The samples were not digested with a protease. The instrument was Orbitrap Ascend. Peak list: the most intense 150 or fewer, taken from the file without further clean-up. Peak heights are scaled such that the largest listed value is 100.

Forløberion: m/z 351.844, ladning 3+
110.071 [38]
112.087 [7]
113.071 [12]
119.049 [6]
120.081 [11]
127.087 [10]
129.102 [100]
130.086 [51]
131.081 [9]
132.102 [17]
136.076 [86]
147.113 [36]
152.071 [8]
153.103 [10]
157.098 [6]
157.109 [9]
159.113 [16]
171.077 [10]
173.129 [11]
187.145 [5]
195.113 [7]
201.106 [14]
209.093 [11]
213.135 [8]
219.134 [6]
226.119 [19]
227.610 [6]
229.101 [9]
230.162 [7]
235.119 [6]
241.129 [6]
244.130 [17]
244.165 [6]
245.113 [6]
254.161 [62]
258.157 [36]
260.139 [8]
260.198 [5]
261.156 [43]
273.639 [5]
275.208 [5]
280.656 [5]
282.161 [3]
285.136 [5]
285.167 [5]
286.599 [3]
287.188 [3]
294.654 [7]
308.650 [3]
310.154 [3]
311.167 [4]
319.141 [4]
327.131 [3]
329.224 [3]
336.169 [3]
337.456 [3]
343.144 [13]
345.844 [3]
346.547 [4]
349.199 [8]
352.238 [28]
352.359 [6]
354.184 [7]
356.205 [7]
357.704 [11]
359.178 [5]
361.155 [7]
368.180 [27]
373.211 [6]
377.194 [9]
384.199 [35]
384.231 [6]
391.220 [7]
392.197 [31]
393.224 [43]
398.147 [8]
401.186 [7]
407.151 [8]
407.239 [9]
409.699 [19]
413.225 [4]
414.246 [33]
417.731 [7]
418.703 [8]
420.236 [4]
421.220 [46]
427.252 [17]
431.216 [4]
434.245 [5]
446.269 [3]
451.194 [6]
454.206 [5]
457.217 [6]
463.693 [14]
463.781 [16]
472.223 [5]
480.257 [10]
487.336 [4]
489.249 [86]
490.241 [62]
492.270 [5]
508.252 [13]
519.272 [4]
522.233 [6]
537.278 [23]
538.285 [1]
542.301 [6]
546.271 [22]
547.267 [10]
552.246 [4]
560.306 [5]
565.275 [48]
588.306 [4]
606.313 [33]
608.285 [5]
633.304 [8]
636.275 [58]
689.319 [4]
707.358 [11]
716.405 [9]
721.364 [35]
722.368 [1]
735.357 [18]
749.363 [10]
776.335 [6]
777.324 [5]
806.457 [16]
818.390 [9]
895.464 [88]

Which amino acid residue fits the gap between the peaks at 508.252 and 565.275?
The gap comes to 57.023. The residue that fits is glycine (G), residue mass 57.021.

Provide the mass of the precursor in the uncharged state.
1052.510 Da, obtained as 3 × (m/z − 1.00728).

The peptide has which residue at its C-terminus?
K = lysine.

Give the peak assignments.
129.102: y1-H2O | 489.249: y4 | 136.076: Imm-Y | 490.241: b4-H2O | 130.086: y1-NH3 | 565.275: b5 | 421.220: b3 | 393.224: a3 | 261.156: y2 | 258.157: b2 | 147.113: y1 | 392.197: y3 | 537.278: a5 | 546.271: y5 | 244.130: y2-NH3 | 343.144: internal-PMN | 508.252: b4 | 480.257: a4 | 547.267: b5-H2O | 131.081: y2++ | 633.304: y6 | 112.087: Imm-R-NH3 | 230.162: a2 | 776.335: b7-NH3 | 241.129: b2-NH3 | 273.639: y5++ | 472.223: y4-NH3 | 454.206: b8++ | 538.285: a5 iso1

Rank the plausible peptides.
RTYSGPMNK [0.99]

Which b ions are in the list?
b2, b3, b4, b5 and b8.

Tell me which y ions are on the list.
y1, y2, y3, y4, y5 and y6.